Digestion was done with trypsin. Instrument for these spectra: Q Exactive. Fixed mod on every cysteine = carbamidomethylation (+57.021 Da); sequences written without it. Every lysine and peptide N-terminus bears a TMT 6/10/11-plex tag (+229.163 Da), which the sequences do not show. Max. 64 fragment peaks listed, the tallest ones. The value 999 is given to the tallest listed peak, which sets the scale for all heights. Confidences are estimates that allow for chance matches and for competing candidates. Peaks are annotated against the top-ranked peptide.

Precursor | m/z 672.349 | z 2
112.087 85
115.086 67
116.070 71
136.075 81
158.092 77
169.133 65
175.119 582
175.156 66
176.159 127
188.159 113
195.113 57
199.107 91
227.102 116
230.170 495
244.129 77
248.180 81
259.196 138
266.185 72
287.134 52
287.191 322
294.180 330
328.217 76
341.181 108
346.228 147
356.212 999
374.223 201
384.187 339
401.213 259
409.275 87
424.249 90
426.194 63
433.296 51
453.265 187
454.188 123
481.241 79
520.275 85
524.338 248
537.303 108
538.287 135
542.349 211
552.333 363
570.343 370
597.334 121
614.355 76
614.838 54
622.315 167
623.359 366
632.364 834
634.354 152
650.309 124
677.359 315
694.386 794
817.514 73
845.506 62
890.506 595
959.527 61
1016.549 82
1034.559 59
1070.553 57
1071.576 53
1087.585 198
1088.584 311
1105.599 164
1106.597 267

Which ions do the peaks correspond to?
{"112.087": "imm R-NH3", "158.092": "y1-NH3", "175.119": "y1", "195.113": "int PP", "199.107": "int PE-CO", "227.102": "int PE", "230.170": "cleaved tag", "259.196": "a1", "287.134": "y2-NH3", "287.191": "b1", "294.180": "int PVP", "356.212": "b2-H3PO4", "384.187": "y3-NH3", "401.213": "y3", "426.194": "a2", "453.265": "b3-H3PO4", "454.188": "b2", "520.275": "int PPVPE", "552.333": "b4-H3PO4", "597.334": "y5", "622.315": "a4", "623.359": "precursor-H3PO4^2", "650.309": "b4", "677.359": "y6-NH3", "694.386": "y6", "845.506": "b7-H3PO4", "890.506": "y8", "959.527": "y9-H3PO4"}

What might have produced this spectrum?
{"GS(ph)PVPPVPER": "confident"}